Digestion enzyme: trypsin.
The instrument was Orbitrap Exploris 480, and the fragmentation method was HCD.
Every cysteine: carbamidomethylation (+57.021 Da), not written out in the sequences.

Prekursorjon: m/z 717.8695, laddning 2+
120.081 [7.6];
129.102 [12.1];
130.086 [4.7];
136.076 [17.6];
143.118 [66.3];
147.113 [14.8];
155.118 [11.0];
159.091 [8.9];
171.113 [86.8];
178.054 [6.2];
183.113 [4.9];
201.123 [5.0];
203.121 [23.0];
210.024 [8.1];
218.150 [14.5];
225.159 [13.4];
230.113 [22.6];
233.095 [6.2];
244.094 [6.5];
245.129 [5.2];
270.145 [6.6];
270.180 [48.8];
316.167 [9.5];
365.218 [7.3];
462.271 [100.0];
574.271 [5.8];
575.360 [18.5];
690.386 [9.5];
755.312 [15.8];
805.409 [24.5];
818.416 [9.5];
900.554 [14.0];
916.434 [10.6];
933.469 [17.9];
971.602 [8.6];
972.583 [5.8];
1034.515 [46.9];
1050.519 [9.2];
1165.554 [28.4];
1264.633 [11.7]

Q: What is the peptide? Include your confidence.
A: AVVMTQDDLPFAK
Conf.: 0.99

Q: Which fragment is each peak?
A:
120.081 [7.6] immonium F;
129.102 [12.1] y1-H2O;
130.086 [4.7] y1-NH3;
136.076 [17.6] none;
143.118 [66.3] a2;
147.113 [14.8] y1;
155.118 [11.0] none;
159.091 [8.9] none;
171.113 [86.8] b2;
178.054 [6.2] none;
183.113 [4.9] none;
201.123 [5.0] y2-NH3;
203.121 [23.0] none;
210.024 [8.1] none;
218.150 [14.5] y2;
225.159 [13.4] none;
230.113 [22.6] internal TQ;
233.095 [6.2] internal MT;
244.094 [6.5] internal QD;
245.129 [5.2] internal PF;
270.145 [6.6] none;
270.180 [48.8] b3;
316.167 [9.5] internal PFA;
365.218 [7.3] y3;
462.271 [100.0] y4;
574.271 [5.8] y10-H2O 2+;
575.360 [18.5] y5;
690.386 [9.5] y6;
755.312 [15.8] none;
805.409 [24.5] y7;
818.416 [9.5] none;
900.554 [14.0] none;
916.434 [10.6] y8-NH3;
933.469 [17.9] y8;
971.602 [8.6] none;
972.583 [5.8] none;
1034.515 [46.9] y9;
1050.519 [9.2] none;
1165.554 [28.4] y10;
1264.633 [11.7] y11

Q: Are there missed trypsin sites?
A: Missed cleavages: none.

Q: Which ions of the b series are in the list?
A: b2 and b3.

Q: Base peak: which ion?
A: m/z 462.271: y4, the last 4 residues (PFAK), charge 1+.

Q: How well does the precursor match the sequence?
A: The m/z calculates to 717.8685, so the error is +1.4 ppm.